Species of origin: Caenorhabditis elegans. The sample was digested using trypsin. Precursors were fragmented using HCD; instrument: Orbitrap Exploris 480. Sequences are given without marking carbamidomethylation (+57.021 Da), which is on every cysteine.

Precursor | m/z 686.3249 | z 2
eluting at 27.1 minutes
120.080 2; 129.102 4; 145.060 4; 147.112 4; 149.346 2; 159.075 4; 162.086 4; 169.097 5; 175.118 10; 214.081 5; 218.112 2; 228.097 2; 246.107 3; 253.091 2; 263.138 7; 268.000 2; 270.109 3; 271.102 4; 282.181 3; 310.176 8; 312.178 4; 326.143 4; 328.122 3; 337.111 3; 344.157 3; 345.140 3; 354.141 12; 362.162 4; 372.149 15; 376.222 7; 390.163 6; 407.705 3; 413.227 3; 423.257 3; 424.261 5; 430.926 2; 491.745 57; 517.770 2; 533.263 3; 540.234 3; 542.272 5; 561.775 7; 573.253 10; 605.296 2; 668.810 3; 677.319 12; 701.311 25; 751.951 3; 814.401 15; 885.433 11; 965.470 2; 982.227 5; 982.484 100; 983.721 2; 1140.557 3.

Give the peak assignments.
175.118: y1; 312.178: y2; 413.227: y3; 573.253: y4; 701.311: y5; 814.401: y6; 407.705: y6^2; 885.433: y7; 982.484: y8; 491.745: y8^2; 542.272: y9^2; 1140.557: y10; 145.060: b2; 390.163: b5; 965.470: y8-17; 533.263: y9-18^2; 561.775: y10-18^2; 605.296: y11-18^2; 214.081: b3-18; 271.102: b4-18; 372.149: b5-18; 540.234: b7-18; 677.319: p-18^2; 159.075: internal GT; 169.097: internal PA; 228.097: internal SGT-18; 246.107: internal SGT; 282.181: internal PAI

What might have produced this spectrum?
1) GSSGTPAIQCTHR (99%)

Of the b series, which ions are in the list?
b2 and b5.

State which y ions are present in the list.
y1, y2, y3, y4, y5, y6, y7, y8, y9 and y10.

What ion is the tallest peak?
Ion y8 is the peak at m/z 982.484: the last 8 residues (PAIQCTHR), charge 1+.